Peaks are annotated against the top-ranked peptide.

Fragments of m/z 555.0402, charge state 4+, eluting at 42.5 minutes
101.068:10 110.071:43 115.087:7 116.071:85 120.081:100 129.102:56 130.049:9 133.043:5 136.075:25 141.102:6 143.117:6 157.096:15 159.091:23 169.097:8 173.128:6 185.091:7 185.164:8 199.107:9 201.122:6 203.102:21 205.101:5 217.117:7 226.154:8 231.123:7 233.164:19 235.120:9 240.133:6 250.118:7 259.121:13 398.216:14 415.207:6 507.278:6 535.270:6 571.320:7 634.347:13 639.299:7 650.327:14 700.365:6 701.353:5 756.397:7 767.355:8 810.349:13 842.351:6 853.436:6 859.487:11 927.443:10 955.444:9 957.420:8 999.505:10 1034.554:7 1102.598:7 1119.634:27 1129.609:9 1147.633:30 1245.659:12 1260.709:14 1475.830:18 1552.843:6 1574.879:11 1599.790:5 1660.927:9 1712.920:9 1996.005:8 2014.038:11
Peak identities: y1 at 116.071, y2 at 203.102, y6 at 650.327, y7 at 810.349, y8 at 957.420, b3 at 398.216, b4 at 535.270, b5 at 634.347, b9 at 1034.554, b10 at 1147.633, b11 at 1260.709, b18 3+ at 701.353, y2-H2O at 185.091, b10-H2O at 1129.609, b17-NH3 2+ at 999.505, a2 at 233.164, a4 at 507.278, a10 at 1119.634, imm(H) at 110.071, imm(F) at 120.081, imm(C(cam)) at 133.043
Proposed sequence: FIHHVKTNGILFC(cam)GRFSSP
Estimated confidence: 99%
Mods: carbamidomethylation on C13; Molecular formula: C102H153N29O25S; Precursor neutral mass: 2216.132 Da

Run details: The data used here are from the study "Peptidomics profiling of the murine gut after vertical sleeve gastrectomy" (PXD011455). The sample analysed here came from Mus musculus. Recorded for this sample: extract: 80% acetonitrile supernatant, HLB solid phase extraction, reduced and alkylated peptides. Data were acquired on peptides that had not been treated with a protease. The spectra were recorded on Q Exactive.